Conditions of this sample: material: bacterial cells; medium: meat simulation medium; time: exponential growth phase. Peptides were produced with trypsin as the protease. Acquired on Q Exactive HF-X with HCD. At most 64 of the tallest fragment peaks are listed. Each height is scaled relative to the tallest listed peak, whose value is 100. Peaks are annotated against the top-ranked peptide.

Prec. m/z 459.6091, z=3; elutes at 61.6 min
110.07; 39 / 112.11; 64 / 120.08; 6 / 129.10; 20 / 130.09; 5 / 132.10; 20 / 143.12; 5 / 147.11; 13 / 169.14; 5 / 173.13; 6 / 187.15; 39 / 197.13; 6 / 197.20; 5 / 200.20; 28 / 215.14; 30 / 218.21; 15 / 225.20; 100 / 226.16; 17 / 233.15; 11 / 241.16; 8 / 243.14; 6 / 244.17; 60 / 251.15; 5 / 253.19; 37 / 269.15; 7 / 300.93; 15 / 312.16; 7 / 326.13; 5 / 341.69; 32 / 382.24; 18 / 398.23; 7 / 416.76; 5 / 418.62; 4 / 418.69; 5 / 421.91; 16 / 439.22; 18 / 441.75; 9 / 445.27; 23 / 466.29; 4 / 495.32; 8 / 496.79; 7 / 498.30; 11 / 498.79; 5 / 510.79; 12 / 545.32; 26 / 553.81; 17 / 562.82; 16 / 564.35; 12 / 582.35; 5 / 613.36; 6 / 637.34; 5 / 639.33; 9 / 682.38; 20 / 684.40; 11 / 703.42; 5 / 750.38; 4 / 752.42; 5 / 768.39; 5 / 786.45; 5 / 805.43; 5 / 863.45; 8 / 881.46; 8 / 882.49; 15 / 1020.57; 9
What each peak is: 225.20 a2, 112.11 a1, 244.17 y2, 110.07 imm H, 253.19 b2, 341.69 y6++, 215.14 internal-LE-CO, 545.32 y5, 445.27 b8++, 682.38 y6, 129.10 y1-H2O, 439.22 internal-IHGM, 382.24 b3, 226.16 y2-H2O, 553.81 y10-H2O++, 562.82 y10++, 882.49 y8, 147.11 y1, 510.79 b9++, 564.35 b5-H2O, 498.30 y9++, 1020.57 b9, 441.75 y8++, 495.32 b4, 243.14 internal-LE, 582.35 b5, 251.15 internal-IH, 130.09 y1-NH3, 416.76 b7++, 326.13 internal-HGM
Best hit: [+26.0157]-LLELSIHGMLPK
Match probability: 0.75
Alternative assignments: n/a
Neutral mass: 1375.805 Da